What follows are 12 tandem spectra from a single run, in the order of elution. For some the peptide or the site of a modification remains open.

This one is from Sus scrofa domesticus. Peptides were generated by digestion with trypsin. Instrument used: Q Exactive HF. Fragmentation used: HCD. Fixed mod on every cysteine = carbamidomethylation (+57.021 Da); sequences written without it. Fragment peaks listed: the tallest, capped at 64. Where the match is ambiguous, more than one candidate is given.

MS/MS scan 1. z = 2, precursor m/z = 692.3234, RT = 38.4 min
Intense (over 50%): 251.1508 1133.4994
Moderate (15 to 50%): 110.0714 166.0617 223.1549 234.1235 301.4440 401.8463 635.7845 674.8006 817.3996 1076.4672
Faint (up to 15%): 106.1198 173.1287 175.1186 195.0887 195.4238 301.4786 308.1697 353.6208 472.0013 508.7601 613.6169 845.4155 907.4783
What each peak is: 175.1186 [y1+ +R] | 817.3996 [y6+] | 1076.4672 [y9+ +SGD] | 1133.4994 [y10+ +G] | 635.7845 [y11++ +H] | 251.1508 [b2+ +LH] | 308.1697 [b3+ +G] | 223.1549 [a2+] | 195.0887 [internal HG] | 110.0714 [immonium H]
Candidate peptides: {"LHGSGDQEAWQR": "90%"}

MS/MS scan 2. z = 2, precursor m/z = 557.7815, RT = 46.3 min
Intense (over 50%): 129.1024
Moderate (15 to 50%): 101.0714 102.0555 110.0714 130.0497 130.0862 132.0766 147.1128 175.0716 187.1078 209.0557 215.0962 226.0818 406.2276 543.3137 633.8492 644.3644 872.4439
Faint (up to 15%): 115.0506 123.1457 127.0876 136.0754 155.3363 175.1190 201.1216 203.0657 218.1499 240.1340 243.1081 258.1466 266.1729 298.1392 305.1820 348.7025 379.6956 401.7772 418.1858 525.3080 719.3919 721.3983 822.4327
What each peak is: 147.1128 [y1+ +K] | 543.3137 [y5+] | 644.3644 [y6+ +T] | 872.4439 [y8+ +PM] | 243.1081 [b2+ +NQ] | 129.1024 [y1-H2O+] | 130.0862 [y1-NH3+] | 525.3080 [y5-H2O+] | 379.6956 [y7-NH3++] | 226.0818 [b2-NH3+] | 298.1392 [internal PEA] | 101.0714 [immonium Q] | 102.0555 [immonium E]
Candidate peptides: {"NQPMTPEAVK": "90%"}

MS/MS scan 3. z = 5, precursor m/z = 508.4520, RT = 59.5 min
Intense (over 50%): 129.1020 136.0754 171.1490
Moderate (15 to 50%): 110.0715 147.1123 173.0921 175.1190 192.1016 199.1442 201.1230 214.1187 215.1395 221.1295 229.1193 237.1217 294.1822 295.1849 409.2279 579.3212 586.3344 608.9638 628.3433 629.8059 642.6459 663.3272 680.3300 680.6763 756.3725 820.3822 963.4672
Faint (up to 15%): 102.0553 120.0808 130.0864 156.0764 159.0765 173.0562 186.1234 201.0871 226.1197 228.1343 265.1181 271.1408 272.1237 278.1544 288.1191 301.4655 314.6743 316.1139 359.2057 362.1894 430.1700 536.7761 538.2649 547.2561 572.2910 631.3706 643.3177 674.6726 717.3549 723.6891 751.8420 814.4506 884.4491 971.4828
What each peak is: 175.1190 [y1+ +R] | 579.3212 [y5+] | 751.8420 [y12++] | 820.3822 [y13++ +H] | 547.2561 [y13+++] | 608.9638 [y15+++ +GK] | 963.4672 [y16++ +T] | 642.6459 [y16+++] | 680.3300 [y17+++ +I] | 756.3725 [y19+++ +VE] | 173.0562 [b2+ +DG] | 272.1237 [b3+ +V] | 717.3549 [b13-NH3++] | 102.0553 [immonium E] | 110.0715 [immonium H] | 120.0808 [immonium F]
Candidate peptides: {"DGVVEITGKHEERQDEHGFISR": "90%"}

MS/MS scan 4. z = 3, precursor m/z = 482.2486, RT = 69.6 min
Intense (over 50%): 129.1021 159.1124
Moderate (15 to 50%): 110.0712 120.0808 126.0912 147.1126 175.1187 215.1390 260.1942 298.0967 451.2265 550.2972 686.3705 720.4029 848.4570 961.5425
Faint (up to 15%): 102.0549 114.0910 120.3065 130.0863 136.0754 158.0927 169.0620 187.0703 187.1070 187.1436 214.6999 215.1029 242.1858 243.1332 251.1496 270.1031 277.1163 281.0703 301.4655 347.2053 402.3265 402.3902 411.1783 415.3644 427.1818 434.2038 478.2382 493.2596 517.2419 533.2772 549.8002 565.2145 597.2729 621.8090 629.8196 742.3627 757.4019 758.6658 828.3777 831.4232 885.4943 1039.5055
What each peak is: 147.1126 [y1+ +K] | 260.1942 [y2+ +I] | 686.3705 [y6+] | 757.4019 [y7+ +A] | 885.4943 [y8+ +K] | 243.1332 [b2+ +IE] | 129.1021 [y1-H2O+] | 130.0863 [y1-NH3+] | 242.1858 [y2-H2O+] | 411.1783 [b4-H2O+] | 215.1390 [a2+] | 102.0549 [immonium E]
Candidate peptides: {"IEGEMKAPDVDIK": "90%"}

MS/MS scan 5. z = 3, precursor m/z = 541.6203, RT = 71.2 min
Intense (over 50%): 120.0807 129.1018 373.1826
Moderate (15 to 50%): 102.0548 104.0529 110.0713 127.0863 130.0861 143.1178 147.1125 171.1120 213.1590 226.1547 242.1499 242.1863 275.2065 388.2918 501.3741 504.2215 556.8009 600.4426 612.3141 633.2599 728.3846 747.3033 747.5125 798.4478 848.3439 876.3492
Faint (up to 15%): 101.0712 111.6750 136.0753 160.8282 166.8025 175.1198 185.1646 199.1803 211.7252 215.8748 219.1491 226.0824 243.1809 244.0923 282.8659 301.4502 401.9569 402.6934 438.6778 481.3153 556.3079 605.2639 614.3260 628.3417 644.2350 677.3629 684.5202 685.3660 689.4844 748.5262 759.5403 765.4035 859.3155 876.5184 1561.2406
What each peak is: 147.1125 [y1+ +K] | 275.2065 [y2+ +K] | 388.2918 [y3+ +I] | 501.3741 [y4+ +I] | 600.4426 [y5+ +V] | 747.5125 [y6+ +F] | 373.1826 [b3+ +RTD] | 504.2215 [b4+ +M] | 633.2599 [b5+ +E] | 747.3033 [b6+ +N] | 876.3492 [b7+ +E] | 438.6778 [b7++] | 129.1018 [y1-H2O+] | 130.0861 [y1-NH3+] | 859.3155 [b7-NH3+] | 185.1646 [internal VI-CO] | 213.1590 [internal VI] | 226.0824 [internal EN-H2O] | 242.1863 [internal IK] | 244.0923 [internal EN] | 102.0548 [immonium E] | 104.0529 [immonium M] | 120.0807 [immonium F]
Candidate peptides: {"RTDMENEFVIIKK": "90%"}

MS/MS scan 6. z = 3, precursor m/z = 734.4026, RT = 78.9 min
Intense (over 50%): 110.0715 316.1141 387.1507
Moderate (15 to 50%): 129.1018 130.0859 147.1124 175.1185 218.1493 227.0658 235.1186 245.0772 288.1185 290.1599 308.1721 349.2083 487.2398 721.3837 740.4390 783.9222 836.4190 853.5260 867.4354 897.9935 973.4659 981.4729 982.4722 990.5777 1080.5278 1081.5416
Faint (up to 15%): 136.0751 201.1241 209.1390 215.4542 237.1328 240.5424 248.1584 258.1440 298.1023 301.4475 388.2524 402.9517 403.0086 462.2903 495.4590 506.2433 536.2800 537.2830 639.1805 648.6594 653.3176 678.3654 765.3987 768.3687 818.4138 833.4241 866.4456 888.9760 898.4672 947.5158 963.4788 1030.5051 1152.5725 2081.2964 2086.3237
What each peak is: 175.1185 [y1+ +R] | 740.4390 [y7+] | 853.5260 [y8+ +L] | 990.5777 [y9+ +H] | 783.9222 [y15++] | 897.9935 [y17++ +EV] | 947.5158 [y18++ +V] | 308.1721 [b3+ +GIH] | 536.2800 [b5+ +VE] | 888.9760 [y17-H2O++] | 290.1599 [b3-H2O+] | 110.0715 [immonium H]
Candidate peptides: {"GIHVEVPAAEAHHLGPLQVAR": "90%"}

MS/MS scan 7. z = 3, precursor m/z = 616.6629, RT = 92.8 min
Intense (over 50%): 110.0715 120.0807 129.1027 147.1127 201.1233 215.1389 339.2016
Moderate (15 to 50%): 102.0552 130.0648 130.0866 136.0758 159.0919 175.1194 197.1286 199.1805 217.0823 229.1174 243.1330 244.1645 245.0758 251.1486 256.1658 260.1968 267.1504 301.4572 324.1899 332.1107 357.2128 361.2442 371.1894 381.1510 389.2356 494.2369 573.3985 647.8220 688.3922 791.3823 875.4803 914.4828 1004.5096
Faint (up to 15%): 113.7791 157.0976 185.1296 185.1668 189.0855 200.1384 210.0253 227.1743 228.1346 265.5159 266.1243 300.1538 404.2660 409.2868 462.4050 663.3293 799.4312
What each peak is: 147.1127 [y1+ +K] | 260.1968 [y2+ +I] | 389.2356 [y3+ +E] | 688.3922 [y6+ +ALD] | 914.4828 [y8+ +PE] | 647.8220 [y11++ +HQD] | 243.1330 [b2+ +EI] | 129.1027 [y1-H2O+] | 130.0866 [y1-NH3+] | 799.4312 [y7-H2O+] | 324.1899 [b3-H2O+] | 102.0552 [a1+] | 215.1389 [a2+] | 300.1538 [internal ALD] | 381.1510 [internal HQD] | 494.2369 [internal IHQD] | 110.0715 [immonium H]
Candidate peptides: {"EIVVIHQDPEALDEIK": "90%"}
Source protein: Isoleucine--tRNA ligase, cytoplasmic (IARS1, A0A8D0NUF4)

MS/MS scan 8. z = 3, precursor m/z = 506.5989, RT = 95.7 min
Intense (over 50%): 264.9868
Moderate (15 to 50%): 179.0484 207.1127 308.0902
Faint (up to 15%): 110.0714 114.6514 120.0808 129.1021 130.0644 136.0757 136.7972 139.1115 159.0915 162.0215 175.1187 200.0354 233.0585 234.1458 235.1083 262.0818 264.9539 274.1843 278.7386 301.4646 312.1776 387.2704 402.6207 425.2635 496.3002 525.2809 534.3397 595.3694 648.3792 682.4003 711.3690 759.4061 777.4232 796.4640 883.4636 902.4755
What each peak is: 175.1187 [y1+ +R] | 312.1776 [y2+ +H] | 425.2635 [y3+ +L] | 496.3002 [y4+ +A] | 595.3694 [y5+ +V] | 682.4003 [y6+ +S] | 902.4755 [y8+ +GY] | 525.2809 [y9++ +F] | 110.0714 [immonium H] | 120.0808 [immonium F] | 136.0757 [immonium Y]
Candidate peptides: {"NPGSLFGYSVALHR": "99%"}
Looks chimeric with: SFENFIVR, charge 2, m/z 506.27; its peaks: 235.1083 [b2+] | 387.2704 [y3+] | 534.3397 [y4+] | 648.3792 [y5+] | 777.4232 [y6+]

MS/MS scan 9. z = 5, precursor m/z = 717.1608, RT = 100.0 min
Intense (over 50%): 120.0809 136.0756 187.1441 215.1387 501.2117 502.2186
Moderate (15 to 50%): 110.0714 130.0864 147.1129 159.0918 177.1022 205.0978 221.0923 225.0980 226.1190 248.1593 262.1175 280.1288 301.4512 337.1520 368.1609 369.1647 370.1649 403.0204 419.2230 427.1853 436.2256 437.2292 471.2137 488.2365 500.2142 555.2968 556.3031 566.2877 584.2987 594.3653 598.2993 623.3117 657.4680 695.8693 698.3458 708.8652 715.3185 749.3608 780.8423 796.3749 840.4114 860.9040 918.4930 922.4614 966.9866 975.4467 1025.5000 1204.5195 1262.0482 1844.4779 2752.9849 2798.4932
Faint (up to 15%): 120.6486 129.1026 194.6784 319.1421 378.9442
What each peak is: 147.1129 [y1+ +K] | 749.3608 [y7+] | 975.4467 [y9+ +PE] | 488.2365 [y9++] | 1204.5195 [b11+] | 715.3185 [b14++ +PAG] | 780.8423 [b15++ +M] | 129.1026 [y1-H2O+] | 130.0864 [y1-NH3+] | 110.0714 [immonium H]
Candidate peptides: {"AHVHVSEEDAEPAGMLQVLGPKPTLPEGTEDTVK": "60%"}

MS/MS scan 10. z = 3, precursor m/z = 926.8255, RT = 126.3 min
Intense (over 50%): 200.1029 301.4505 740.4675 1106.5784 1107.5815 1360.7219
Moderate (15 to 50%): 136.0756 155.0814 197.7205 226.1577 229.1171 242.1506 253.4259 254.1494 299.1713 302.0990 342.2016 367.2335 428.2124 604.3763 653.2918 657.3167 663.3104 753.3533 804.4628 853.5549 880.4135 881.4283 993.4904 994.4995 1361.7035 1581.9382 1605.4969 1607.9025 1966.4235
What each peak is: 740.4675 [y7+] | 853.5549 [y8+ +L] | 1607.9025 [y15+] | 804.4628 [y15++] | 200.1029 [b2+ +AQ] | 299.1713 [b3+ +V] | 428.2124 [b4+ +E] | 302.0990 [internal DGE] | 342.2016 [internal VEI] | 367.2335 [internal VLGP]
Candidate peptides: {"AQVEIVTDGEEPADMIQVLGPKPTLK": "60%"}

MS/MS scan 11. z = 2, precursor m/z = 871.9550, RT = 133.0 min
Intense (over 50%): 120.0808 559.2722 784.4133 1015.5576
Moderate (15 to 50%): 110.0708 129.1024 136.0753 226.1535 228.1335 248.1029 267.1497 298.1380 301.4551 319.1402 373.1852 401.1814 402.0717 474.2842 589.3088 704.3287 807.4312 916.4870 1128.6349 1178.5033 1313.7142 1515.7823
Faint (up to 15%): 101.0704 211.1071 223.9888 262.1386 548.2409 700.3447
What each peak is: 474.2842 [y3+ +WIR] | 589.3088 [y4+ +D] | 704.3287 [y5+ +D] | 916.4870 [y7+ +LV] | 1015.5576 [y8+ +V] | 1128.6349 [y9+ +I] | 1313.7142 [y11+ +GQ] | 1515.7823 [y13+ +SD] | 228.1335 [b2+ +VQ] | 211.1071 [b2-NH3+] | 298.1380 [b3-NH3+] | 101.0704 [immonium Q]
Candidate peptides: {"VQSDGQIVLVDDWIR": "99%"}

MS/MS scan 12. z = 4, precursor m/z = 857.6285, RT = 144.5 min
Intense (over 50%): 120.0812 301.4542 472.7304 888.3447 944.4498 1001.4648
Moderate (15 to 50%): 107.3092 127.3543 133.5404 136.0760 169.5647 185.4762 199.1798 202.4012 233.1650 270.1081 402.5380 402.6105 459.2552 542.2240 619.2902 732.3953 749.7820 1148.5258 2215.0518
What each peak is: 459.2552 [y5+] | 619.2902 [y6+ +C] | 944.4498 [y9+ +PDI] | 472.7304 [y9++] | 1001.4648 [y10+ +G] | 1148.5258 [y11+ +F] | 233.1650 [a2+] | 270.1081 [internal PDG] | 120.0812 [immonium F] | 136.0760 [immonium Y]
Candidate peptides: {"LFPDGLDQTDMHGDSEYNIMFGPDICGPGTK": "60%"}